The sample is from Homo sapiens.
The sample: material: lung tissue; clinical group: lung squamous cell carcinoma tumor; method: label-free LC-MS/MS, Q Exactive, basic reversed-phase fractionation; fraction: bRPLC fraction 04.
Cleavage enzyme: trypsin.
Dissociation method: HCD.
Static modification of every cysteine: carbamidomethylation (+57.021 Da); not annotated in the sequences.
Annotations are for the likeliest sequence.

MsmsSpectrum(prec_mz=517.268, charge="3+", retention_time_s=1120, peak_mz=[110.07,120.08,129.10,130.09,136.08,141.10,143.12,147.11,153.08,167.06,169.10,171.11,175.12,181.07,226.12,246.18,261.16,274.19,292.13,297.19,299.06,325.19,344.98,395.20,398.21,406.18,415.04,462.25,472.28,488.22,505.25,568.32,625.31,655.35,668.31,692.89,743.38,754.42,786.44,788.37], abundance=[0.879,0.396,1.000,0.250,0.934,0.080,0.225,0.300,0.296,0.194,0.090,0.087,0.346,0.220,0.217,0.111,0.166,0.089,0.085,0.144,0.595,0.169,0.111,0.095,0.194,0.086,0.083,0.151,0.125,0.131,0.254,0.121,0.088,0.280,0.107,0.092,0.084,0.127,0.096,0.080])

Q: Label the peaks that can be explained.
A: 110.07 (H immonium) | 129.10 (y1-H2O) | 130.09 (y1-NH3) | 136.08 (Y immonium) | 141.10 (int(PA-CO)) | 143.12 (int(GL-CO)) | 147.11 (y1) | 153.08 (a1) | 169.10 (int(PA)) | 171.11 (int(GL)) | 181.07 (b1) | 226.12 (int(PAG)) | 261.16 (y2) | 292.13 (int(YQ)) | 325.19 (int(PAGV)) | 395.20 (int(SGLH)) | 398.21 (y3) | 406.18 (b4) | 505.25 (b5) | 568.32 (y5) | 655.35 (y6) | 668.31 (b6) | 754.42 (y7)

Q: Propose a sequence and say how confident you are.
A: (carb)-HPAGVYQVSGLHNK
Posterior probability: 99%

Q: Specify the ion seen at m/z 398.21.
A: The annotation at m/z 398.21 is y3, which stands for the last 3 residues (HNK), charge 1+.

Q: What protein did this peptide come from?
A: Tensin-1 (TNS1, Q9HBL0), residues 1353 to 1366.

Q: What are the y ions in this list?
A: y1, y2, y3, y5, y6 and y7.

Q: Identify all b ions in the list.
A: b1, b4, b5 and b6.